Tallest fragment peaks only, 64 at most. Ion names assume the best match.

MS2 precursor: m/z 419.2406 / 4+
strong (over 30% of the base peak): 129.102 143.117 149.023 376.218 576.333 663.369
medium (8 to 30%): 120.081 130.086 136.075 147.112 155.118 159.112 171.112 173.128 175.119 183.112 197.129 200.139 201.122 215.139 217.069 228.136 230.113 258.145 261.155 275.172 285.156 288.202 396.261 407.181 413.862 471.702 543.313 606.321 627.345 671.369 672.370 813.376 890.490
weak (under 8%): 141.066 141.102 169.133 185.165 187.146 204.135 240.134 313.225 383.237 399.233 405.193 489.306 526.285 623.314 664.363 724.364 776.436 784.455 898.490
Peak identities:
* 129.102 = y1-H2O+
* 576.333 = y5+
* 376.218 = y3+
* 663.369 = y6+
* 396.261 = b4-H2O+
* 147.112 = y1+
* 543.313 = b5+
* 130.086 = y1-NH3+
* 672.370 = y13-H2O++
* 671.369 = b7+
* 285.156 = int. GIN
* 258.145 = y2-NH3+
* 275.172 = y2+
* 890.490 = y8+
* 784.455 = b8+
* 898.490 = b9+
* 489.306 = y4+
* 313.225 = b3+
* 526.285 = b5-NH3+
Ranked matches:
1) KIATEAGINLSSLTQK	0.99
Mods: none
Calculated monoisotopic mass: 1672.9359 Da
Explained intensity: 45%
Bonds covered: 11 of 15
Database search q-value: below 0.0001
Protein match: Levansucrase (ftf, P11701)
Order not fixed by the main ion series: K1-A3, T4-E5, A6-G7

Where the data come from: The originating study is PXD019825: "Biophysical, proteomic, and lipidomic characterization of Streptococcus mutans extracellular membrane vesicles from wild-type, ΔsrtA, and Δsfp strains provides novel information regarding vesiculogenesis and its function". In terms of species, the sample is from Streptococcus mutans serotype C. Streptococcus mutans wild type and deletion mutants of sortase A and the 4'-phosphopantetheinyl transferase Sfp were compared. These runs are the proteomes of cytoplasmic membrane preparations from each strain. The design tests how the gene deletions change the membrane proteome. Proteins were proteolysed with trypsin. The instrument was Q Exactive HF.